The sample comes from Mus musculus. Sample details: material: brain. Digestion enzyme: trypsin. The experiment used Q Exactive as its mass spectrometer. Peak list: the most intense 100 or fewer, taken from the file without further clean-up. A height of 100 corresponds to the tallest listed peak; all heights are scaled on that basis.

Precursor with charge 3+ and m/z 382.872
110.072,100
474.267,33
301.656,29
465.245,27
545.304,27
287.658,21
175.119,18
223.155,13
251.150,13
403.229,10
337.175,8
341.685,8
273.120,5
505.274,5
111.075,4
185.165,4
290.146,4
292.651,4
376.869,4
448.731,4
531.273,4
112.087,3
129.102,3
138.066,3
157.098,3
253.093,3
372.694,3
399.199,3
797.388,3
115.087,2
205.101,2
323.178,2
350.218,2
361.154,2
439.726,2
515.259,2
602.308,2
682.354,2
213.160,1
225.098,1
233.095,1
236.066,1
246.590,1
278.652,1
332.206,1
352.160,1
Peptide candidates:
#1 HLVDHAAIDR [confident]
PTMs: none
Calculated mass: 1145.5942 Da
Bond coverage: 9 of 9
From protein: Echinoderm microtubule-associated protein-like 5 (Eml5, Q8BQM8)
Residues: 1864-1873
Organism: Mus musculus
Residues whose order the peaks leave open: none
Identified fragments:
imm(H) 110.072
imm(H) 13C 111.075
imm(R-NH3) 112.087
y1 175.119
int(LV-CO) 185.165
int(LV) 213.160
a2 223.155
int(DH-CO) 225.098
b2 251.150
int(DH) 253.093
y2-NH3 273.120
y2 290.146
b5-H2O++ 292.651
b5++ 301.656
b3-H2O 332.206
b6++ 337.175
y6++ 341.685
b3 350.218
int(VDH) 352.160
b7++ 372.694
prec-H2O+++ 376.869
y7++ 399.199
y3 403.229
y8-H2O++ 439.726
y8++ 448.731
b4 465.245
y4 474.267
y9++ 505.274
y5 545.304
b5 602.308
y7 797.388